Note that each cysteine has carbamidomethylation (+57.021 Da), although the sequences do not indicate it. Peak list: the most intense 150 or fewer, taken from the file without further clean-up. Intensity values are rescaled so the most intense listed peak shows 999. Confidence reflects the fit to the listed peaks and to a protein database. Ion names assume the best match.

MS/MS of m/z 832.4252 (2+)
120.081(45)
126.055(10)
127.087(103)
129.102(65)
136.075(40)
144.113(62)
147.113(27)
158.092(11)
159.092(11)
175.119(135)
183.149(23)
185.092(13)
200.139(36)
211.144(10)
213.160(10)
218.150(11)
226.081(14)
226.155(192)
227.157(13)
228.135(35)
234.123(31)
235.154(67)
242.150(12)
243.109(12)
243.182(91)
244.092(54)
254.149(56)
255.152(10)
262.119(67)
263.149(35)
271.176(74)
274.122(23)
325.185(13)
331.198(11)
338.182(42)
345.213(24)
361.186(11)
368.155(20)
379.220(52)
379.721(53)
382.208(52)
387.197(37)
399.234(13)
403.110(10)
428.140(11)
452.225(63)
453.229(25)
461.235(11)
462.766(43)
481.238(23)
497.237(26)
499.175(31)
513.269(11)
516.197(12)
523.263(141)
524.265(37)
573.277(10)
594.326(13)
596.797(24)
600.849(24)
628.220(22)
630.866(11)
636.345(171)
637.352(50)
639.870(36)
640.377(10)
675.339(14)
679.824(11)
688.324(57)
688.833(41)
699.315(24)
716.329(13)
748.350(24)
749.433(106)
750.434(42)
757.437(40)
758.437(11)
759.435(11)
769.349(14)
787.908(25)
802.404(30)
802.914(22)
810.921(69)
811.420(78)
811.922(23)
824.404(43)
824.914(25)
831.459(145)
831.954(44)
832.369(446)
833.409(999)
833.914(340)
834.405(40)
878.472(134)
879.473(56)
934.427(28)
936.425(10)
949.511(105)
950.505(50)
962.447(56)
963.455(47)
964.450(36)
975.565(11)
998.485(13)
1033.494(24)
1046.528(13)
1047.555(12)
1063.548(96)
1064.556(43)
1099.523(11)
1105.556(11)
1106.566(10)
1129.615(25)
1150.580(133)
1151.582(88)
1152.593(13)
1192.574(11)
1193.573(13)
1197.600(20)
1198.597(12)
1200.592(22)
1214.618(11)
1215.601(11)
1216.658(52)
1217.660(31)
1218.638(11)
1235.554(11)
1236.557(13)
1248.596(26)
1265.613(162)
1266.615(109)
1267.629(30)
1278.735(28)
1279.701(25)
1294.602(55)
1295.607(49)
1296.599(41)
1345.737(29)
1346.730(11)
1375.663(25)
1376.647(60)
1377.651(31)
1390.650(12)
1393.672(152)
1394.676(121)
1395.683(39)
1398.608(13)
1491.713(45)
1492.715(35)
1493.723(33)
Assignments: 175.119 y1 +R, 338.182 y2 +Y, 452.225 y3 +N, 523.263 y4 +A, 636.345 y5 +L, 749.433 y6 +I, 878.472 y7 +E, 949.511 y8 +A, 1063.548 y9 +N, 1150.580 y10 +S, 1265.613 y11 +D, 1393.672 y12 +Q, 271.176 b2 +(carb)-KV, 399.234 b3 +Q, 158.092 y1-NH3, 1046.528 y9-NH3, 1248.596 y11-NH3, 1375.663 y12-H2O, 1376.647 y12-NH3, 254.149 b2-NH3, 382.208 b3-NH3, 497.237 b4-NH3, 769.349 b7-NH3, 144.113 a1, 243.182 a2, 200.139 internal VQ-CO, 228.135 internal VQ, 244.092 internal QD, 136.075 imm Y, 255.152 b2-NH3 isotope, 453.229 y3 isotope, 524.265 y4 isotope, 637.352 y5 isotope, 750.434 y6 isotope, 879.473 y7 isotope, 1064.556 y9 isotope, 1151.582 y10 isotope, 1152.593 y10 2nd isotope, 1266.615 y11 isotope, 1267.629 y11 2nd isotope, 1377.651 y12-NH3 isotope, 1394.676 y12 isotope, 1395.683 y12 2nd isotope
Assignment: (carb)-KVQDSNAEILANYR, high
Elemental formula: C70H114N22O25
Monoisotopic mass: 1662.8325 Da
Precursor error: +2.0 ppm
Share of listed intensity explained: 37%
Bond coverage: 12 of 13
Protein: Uveal autoantigen with coiled-coil domains and ankyrin repeats (UACA, Q9BZF9)
Location: 941-954
Protein's organism: Homo sapiens

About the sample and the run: The sample under study is from Homo sapiens. Experimental condition: strain: LoVo. The digesting enzyme was trypsin. Fragmentation mode: HCD.